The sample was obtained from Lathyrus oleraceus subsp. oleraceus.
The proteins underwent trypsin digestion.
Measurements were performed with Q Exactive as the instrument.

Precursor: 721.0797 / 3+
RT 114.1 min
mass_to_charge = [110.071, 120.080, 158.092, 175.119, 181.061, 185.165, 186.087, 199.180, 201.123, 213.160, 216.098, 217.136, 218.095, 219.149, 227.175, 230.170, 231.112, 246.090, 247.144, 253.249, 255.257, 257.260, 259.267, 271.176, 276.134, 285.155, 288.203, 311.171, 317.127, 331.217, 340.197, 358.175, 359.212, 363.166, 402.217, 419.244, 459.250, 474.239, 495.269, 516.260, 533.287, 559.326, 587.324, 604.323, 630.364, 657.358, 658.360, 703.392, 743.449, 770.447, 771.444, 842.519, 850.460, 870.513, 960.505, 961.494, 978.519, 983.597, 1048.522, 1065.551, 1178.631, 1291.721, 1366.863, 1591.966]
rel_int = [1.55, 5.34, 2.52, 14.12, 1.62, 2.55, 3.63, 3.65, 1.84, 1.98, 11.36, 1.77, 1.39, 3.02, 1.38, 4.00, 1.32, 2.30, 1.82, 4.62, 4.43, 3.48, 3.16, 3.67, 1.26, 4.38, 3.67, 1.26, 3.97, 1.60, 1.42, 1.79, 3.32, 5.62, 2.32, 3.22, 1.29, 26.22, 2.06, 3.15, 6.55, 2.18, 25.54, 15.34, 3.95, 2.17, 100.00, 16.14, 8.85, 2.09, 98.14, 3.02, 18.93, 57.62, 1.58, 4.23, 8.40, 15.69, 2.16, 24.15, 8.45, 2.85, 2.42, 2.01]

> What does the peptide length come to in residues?
17 residues long.

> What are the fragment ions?
* 658.36 = b4+
* 771.44 = b5+
* 870.51 = b6+
* 474.24 = b2+
* 587.32 = b3+
* 1065.55 = y9+
* 850.46 = y7+
* 703.39 = y6+
* 983.60 = b7+
* 604.32 = y5+
* 175.12 = y1+
* 216.10 = int. SQ
* 743.45 = a5+
* 1178.63 = y10+
* 978.52 = y8+
* 533.29 = y4+
* 363.17 = int. SQF
* 120.08 = Imm-F
* 285.16 = int. VAN
* 961.49 = y8-NH3+
* 230.17 = intact tag
* 317.13 = int. ANM
* 630.36 = a4+
* 271.18 = y2-NH3+
* 288.20 = y2+
* 199.18 = int. LI-CO
* 186.09 = int. AN
* 359.21 = b1+
* 419.24 = y3+
* 516.26 = y4-NH3+
* 219.15 = int. FV-CO
* 842.52 = a6+
* 1291.72 = y11+
* 185.17 = int. IV-CO
* 158.09 = y1-NH3+
* 402.22 = y3-NH3+
* 246.09 = int. NM
* 559.33 = a3+
* 1048.52 = y9-NH3+
* 213.16 = int. IV
* 201.12 = int. IS
* 247.14 = int. FV
* 331.22 = a1+
* 218.10 = int. NM-CO
* 227.18 = int. LI
* 276.13 = int. QF

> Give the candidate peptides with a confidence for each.
[TMT6plex]-EDIAIVLISQFVANMIR
Certainty: near certain